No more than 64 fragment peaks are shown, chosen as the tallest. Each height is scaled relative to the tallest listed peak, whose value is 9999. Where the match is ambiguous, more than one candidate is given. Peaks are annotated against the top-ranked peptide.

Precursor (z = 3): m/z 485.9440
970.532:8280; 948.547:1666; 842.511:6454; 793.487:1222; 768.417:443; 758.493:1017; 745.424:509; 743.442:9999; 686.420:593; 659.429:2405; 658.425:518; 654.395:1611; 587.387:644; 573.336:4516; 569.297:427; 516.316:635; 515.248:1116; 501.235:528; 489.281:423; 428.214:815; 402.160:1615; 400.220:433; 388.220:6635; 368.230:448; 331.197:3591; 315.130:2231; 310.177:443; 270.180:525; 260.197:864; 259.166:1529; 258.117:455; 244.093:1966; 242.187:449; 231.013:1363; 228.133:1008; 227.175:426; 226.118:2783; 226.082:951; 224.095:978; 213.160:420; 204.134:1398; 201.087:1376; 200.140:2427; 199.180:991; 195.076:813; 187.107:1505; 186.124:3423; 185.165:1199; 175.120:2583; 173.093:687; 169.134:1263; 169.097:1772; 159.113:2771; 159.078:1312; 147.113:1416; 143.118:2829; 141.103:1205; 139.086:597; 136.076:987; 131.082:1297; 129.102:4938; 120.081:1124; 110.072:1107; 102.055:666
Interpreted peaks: 102.055 -> E immonium; 129.102 -> y1-H2O; 147.113 -> y1; 159.113 -> a2; 169.097 -> b2-H2O; 187.107 -> b2; 228.133 -> internal GIG; 270.180 -> internal IVG; 315.130 -> internal AEN; 331.197 -> y3; 402.160 -> internal SAEN; 428.214 -> internal AENI; 501.235 -> b5; 516.316 -> y4; 573.336 -> y5; 686.420 -> y6; 743.442 -> y7; 842.511 -> y8
Rank 1: VSAENIVGIGK[+57.0215]PSK [medium]
Measured neutral mass: 1454.810 Da

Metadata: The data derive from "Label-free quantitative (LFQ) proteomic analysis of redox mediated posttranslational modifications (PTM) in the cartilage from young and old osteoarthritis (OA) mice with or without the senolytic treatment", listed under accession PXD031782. Organism: Mus musculus. Recorded for this sample: strain: C57BL/6; material: knee joint cartilage; health: osteoarthritis (anterior cruciate ligament transection). The protease used was trypsin. Data acquired on Q Exactive HF.